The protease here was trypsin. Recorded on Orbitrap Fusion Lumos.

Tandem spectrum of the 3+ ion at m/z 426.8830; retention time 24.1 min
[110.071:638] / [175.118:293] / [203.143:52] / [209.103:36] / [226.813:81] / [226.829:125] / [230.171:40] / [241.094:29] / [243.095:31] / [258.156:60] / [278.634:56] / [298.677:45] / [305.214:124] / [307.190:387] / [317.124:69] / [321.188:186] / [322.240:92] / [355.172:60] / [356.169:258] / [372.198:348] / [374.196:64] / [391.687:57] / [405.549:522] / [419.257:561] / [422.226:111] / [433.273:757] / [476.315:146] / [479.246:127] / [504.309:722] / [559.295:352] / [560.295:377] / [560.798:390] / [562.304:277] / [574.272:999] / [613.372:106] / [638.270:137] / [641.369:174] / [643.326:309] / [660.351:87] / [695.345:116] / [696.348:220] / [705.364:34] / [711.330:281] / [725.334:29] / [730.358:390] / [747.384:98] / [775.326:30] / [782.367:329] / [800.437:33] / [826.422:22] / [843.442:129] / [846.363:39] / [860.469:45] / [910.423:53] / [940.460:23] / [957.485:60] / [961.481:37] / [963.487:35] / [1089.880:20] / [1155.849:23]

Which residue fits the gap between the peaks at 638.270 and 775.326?
The residue mass of histidine (H) is 137.059, which matches the gap of 137.056.

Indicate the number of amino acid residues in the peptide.
Peptide length = 7 residues.

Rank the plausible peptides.
(tmtpro)-QAHW(ox)NM(ox)R
Posterior probability: 90%

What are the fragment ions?
110.071,H immonium
175.118,y1
258.156,y2-CH4SO
305.214,tag ion
321.188,b3++
372.198,y3-CH4SO
405.549,precursor-CH4SO+++
422.226,b4++
433.273,b1
476.315,a2
479.246,b5++
504.309,b2
574.272,y4-CH4SO
613.372,a3
638.270,y4
641.369,b3
711.330,y5-CH4SO
775.326,y5
782.367,y6-CH4SO
826.422,b4-NH3
843.442,b4
846.363,y6
940.460,b5-NH3
957.485,b5

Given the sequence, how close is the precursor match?
With a calculated m/z of 426.8826, the error comes to +0.9 ppm.

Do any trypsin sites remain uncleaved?
None present.

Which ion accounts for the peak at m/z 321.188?
The peak at m/z 321.188 belongs to b3++, i.e. the first 3 residues (QAH), charge 2+.